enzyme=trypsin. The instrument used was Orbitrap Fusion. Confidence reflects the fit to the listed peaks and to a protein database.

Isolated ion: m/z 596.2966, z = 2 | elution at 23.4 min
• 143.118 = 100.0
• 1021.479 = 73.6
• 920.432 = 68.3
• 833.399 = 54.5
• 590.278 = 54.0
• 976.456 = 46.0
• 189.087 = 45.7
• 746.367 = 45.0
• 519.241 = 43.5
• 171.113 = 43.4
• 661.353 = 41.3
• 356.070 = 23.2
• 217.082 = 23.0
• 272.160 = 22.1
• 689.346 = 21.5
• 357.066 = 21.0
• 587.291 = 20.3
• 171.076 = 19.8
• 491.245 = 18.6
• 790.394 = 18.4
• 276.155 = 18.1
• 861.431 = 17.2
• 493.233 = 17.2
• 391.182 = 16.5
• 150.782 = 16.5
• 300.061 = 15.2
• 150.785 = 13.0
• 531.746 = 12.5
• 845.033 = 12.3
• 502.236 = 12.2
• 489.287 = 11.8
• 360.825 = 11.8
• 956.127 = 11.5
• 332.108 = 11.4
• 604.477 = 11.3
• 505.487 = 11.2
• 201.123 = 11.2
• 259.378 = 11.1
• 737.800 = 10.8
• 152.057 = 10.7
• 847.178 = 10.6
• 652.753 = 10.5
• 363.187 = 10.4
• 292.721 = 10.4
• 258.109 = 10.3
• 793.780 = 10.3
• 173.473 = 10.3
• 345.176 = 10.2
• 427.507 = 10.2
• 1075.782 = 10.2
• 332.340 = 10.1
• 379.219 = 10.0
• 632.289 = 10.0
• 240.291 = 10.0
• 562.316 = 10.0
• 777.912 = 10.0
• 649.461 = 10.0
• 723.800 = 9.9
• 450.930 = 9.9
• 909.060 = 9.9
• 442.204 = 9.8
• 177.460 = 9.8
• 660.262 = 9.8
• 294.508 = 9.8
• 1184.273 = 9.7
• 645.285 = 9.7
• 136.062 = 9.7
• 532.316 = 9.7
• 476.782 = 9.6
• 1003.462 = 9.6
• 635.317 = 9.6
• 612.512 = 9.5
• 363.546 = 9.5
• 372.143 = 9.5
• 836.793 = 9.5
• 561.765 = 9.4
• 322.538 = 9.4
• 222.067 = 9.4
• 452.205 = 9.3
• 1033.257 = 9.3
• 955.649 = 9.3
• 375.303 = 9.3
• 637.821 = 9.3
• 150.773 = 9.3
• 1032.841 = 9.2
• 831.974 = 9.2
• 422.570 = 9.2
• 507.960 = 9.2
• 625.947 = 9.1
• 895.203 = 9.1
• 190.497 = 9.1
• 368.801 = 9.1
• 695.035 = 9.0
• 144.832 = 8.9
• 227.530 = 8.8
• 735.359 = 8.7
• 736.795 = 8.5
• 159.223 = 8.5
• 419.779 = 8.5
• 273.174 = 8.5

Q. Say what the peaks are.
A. 276.16: y2, 391.18: y3, 519.24: y5, 590.28: y6, 689.35: y7, 345.18: y7++, 746.37: y8, 833.40: y9, 920.43: y10, 1021.48: y11, 171.11: b2, 272.16: b3, 452.21: y10-NH3++, 1003.46: y11-H2O, 502.24: y11-H2O++, 143.12: a2, 587.29: parent-H2O++

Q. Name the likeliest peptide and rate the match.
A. AVTSSGVAGADEK
Reliability: near certain, 99%